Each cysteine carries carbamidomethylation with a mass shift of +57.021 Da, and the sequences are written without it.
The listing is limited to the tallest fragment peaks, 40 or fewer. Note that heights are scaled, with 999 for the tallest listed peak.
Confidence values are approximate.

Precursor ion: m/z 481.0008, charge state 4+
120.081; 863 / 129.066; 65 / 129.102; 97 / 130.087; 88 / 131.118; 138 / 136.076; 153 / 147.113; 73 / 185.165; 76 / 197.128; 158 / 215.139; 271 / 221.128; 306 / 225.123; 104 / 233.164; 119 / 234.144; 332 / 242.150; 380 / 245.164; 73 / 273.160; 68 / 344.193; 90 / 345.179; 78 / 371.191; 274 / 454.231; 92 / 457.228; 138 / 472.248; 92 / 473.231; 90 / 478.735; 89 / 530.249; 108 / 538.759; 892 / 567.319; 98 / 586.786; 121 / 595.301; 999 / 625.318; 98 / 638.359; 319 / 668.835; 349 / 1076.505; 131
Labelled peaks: imm(F) = 120.081, y1-H2O = 129.102, y1-NH3 = 130.087, imm(Y) = 136.076, y1 = 147.113, internal LT-H2O = 197.128, internal LT = 215.139, b2-NH3 = 225.123, y2 = 234.144, b2 = 242.150, y3-H2O = 344.193, y3-NH3 = 345.179, b3 = 371.191, y7(2+) = 457.228, y4-H2O = 473.231, y8-NH3(2+) = 530.249, y8(2+) = 538.759, b5-H2O = 567.319, y9-NH3(2+) = 586.786, y9(2+) = 595.301, y10(2+) = 668.835, y8 = 1076.505
Peptide candidates:
#1 LQELTFLYERHEQSK (confidence 99%)
Chemical formula: C86H133N23O27
Monoisotopic mass: 1919.9741 Da
Precursor mass error: -0.0 ppm
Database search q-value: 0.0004
Protein match: Kinesin heavy chain isoform 5A (KIF5A, Q12840)
Residues: 763-777
Protein's organism: Homo sapiens
Stretches of unproven order: L1-Q2, L4-T5, E9-Q13

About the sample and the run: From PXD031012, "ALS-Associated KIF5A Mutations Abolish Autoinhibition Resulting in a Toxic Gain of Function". organism=Homo sapiens. Experimental condition: strain: SK-N-AS; material: cell lysate; treatment: anti-V5 immunoprecipitation; time: 24 h after transfection; extract: V5 immunoprecipitate eluate; method: nanoLC C18, positive mode, DDA, Q Exactive. Proteolysis: trypsin.